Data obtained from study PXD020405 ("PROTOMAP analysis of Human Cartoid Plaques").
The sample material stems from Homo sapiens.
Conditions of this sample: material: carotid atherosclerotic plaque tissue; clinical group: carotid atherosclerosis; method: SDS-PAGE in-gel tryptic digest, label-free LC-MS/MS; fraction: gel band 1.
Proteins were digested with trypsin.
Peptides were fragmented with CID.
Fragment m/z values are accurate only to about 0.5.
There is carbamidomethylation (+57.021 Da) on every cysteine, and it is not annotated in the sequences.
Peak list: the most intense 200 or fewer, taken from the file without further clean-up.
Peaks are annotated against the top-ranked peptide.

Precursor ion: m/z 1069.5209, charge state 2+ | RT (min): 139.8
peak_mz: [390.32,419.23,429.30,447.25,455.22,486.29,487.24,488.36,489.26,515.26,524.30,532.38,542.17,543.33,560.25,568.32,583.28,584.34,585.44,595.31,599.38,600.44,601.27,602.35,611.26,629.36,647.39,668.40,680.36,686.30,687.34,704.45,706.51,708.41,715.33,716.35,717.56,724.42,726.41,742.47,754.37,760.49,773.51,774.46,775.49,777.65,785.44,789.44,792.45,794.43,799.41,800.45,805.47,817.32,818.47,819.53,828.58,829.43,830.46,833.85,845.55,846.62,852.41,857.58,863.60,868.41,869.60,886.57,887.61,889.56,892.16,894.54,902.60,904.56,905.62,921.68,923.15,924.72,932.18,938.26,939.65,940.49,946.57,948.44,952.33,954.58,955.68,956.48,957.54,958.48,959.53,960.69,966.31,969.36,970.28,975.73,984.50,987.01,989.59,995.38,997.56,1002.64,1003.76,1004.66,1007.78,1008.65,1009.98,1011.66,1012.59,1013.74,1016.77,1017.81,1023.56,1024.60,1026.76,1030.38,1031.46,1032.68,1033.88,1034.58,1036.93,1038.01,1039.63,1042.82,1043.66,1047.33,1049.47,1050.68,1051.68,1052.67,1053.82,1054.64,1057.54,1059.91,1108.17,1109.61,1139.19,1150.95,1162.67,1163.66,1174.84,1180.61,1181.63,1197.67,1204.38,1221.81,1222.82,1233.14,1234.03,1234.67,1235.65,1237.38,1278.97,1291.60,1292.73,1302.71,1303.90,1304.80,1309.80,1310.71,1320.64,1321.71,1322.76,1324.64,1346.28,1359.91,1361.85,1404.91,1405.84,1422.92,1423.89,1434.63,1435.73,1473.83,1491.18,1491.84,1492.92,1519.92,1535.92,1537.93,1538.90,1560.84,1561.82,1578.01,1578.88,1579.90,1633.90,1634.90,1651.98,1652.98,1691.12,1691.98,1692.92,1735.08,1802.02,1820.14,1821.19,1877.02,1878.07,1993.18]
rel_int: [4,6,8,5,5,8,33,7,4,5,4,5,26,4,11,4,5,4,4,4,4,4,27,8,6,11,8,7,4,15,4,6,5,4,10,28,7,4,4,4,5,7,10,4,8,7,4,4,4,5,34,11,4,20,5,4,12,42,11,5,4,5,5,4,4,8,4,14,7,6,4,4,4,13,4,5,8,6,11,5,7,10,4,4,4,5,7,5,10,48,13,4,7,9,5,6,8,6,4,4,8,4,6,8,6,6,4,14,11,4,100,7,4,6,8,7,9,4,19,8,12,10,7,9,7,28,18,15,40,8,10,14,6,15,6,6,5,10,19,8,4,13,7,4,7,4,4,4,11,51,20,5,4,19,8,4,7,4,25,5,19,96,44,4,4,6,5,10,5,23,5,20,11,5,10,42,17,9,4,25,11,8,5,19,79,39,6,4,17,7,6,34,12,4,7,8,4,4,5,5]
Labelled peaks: 390.32: y4, 419.23: a6, 429.30: b6-H2O, 447.25: b6, 487.24: y5, 488.36: y5 isotope, 532.38: a7, 542.17: b7-H2O, 543.33: b7-H2O isotope, 560.25: b7, 601.27: y6, 602.35: y6 isotope, 629.36: b8-H2O, 647.39: b8, 686.30: b9-H2O, 687.34: b9-H2O isotope, 704.45: b9, 716.35: y7, 789.44: a10, 799.41: b10-H2O, 800.45: b10-H2O isotope, 817.32: b10, 818.47: b10 isotope, 829.43: y8, 830.46: y8 isotope, 886.57: b11-H2O, 887.61: b11-H2O isotope, 904.56: b11, 905.62: b11 isotope, 940.49: y9-H2O, 958.48: y9, 959.53: y9 isotope, 1049.47: b12-H2O, 1054.64: y10-NH3, 1162.67: b13-H2O, 1163.66: b13-H2O isotope, 1180.61: b13, 1181.63: b13 isotope, 1234.67: y11, 1235.65: y11 isotope, 1291.60: b14-H2O, 1292.73: b14-H2O isotope, 1309.80: b14, 1310.71: b14 isotope, 1321.71: y12, 1322.76: y12 isotope, 1404.91: b15-H2O, 1405.84: b15-H2O isotope, 1422.92: b15, 1423.89: b15 isotope, 1434.63: y13, 1435.73: y13 isotope, 1473.83: y14-H2O, 1491.84: y14, 1492.92: y14 isotope, 1519.92: b16-H2O, 1537.93: b16, 1538.90: b16 isotope, 1560.84: y15-H2O, 1578.88: y15, 1579.90: y15 isotope, 1633.90: b17-H2O, 1651.98: b17, 1652.98: b17 isotope, 1691.98: y16, 1692.92: y16 isotope, 1802.02: b19-H2O, 1820.14: b19, 1821.19: b19 isotope, 1877.02: b20, 1878.07: y18-H2O
What it could be:
* GGGAGFISGLSYLELDNPAGN[+0.9840]K - 0.75
* GGGAGFISGLSYLELDN[+0.9840]PAGNK - 0.20
Taxon: Homo sapiens
Neutral mass: 2137.027 Da